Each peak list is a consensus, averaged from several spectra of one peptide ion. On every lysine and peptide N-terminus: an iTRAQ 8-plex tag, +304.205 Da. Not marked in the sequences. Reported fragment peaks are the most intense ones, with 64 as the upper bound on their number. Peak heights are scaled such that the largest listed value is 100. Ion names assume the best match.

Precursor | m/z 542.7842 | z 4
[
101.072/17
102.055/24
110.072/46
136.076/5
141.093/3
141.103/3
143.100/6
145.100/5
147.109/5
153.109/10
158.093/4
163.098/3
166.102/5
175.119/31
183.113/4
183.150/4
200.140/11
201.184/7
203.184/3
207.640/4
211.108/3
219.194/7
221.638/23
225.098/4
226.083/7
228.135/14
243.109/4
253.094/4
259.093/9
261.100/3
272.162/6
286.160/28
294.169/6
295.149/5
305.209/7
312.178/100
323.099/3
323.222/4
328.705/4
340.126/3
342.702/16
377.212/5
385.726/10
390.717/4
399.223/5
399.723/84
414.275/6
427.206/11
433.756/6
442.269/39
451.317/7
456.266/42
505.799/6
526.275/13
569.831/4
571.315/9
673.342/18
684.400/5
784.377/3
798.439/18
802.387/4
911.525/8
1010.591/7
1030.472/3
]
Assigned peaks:
175.119,y1 +R
312.178,y2 +H
427.206,y3 +D
526.275,y4 +V
673.342,y5 +F
802.387,y6 +E
1030.472,y8 +NN
442.269,b1 +H
221.638,b1++
571.315,b2 +E
286.160,b2++
684.400,b3 +L
342.702,b3++
798.439,b4 +N
399.723,b4++
911.525,b5 +I
456.266,b5++
1010.591,b6 +V
505.799,b6++
569.831,b7++ +Q
158.093,y1-NH3
294.169,y2-H2O
295.149,y2-NH3
784.377,y6-H2O
390.717,b4-H2O++
414.275,a1
200.140,internal LN-CO
225.098,internal DH-CO
228.135,internal LN
243.109,internal QN
253.094,internal DH
101.072,Q immonium
102.055,E immonium
110.072,H immonium
305.209,cleaved tag
Best match: HELNIVQNNEFVDHR
How sure: near certain, 99%
Chemical formula: C87[13C]7H146N29[15N]O29
Calculated mass: 2167.1077 Da
Bonds covered: 13 of 14
From protein: Formyltetrahydrofolate deformylase (purU, P37051)
Residues: 30-44
Order not fixed by the main ion series: none

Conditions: This one is from Escherichia coli. The fragmentation method was HCD.